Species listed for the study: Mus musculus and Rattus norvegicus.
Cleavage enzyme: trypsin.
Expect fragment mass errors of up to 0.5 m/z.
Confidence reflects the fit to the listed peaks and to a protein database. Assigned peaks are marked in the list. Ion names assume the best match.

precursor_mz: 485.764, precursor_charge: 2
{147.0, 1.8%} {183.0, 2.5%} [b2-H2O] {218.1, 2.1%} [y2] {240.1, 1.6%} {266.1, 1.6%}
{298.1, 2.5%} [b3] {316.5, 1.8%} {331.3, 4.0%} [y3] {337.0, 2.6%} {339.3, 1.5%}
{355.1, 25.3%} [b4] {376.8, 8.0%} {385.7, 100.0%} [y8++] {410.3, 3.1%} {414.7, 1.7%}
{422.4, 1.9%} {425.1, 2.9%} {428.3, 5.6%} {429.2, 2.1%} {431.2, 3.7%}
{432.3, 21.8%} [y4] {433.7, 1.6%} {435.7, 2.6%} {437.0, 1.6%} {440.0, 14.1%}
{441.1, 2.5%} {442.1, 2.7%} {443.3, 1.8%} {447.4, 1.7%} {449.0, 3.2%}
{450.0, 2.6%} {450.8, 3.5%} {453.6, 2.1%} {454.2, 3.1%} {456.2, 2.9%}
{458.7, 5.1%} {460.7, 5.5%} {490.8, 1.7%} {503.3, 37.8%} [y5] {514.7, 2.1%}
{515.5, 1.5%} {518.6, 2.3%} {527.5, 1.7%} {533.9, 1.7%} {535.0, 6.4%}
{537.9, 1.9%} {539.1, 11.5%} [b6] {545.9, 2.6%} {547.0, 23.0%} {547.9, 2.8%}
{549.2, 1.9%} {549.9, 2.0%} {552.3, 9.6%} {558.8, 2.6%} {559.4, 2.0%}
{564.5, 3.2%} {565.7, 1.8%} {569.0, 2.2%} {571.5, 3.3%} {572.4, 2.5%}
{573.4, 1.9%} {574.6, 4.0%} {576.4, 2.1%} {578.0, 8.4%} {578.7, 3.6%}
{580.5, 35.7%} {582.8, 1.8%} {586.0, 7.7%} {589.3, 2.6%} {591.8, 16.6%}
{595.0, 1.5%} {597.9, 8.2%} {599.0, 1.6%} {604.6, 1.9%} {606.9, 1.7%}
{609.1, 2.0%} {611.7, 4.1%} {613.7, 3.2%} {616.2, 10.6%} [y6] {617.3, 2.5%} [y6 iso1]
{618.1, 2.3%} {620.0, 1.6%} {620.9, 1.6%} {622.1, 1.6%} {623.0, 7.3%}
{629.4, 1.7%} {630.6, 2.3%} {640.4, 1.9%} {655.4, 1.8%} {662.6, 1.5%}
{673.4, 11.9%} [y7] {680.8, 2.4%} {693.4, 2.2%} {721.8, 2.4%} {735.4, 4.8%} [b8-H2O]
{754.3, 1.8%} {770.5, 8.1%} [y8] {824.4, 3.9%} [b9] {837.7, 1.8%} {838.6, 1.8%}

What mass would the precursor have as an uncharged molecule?
969.513 Da, obtained as 2 × (m/z − 1.00728).

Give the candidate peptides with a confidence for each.
(+27.99)-GDPGLATIAK (prob. 90%)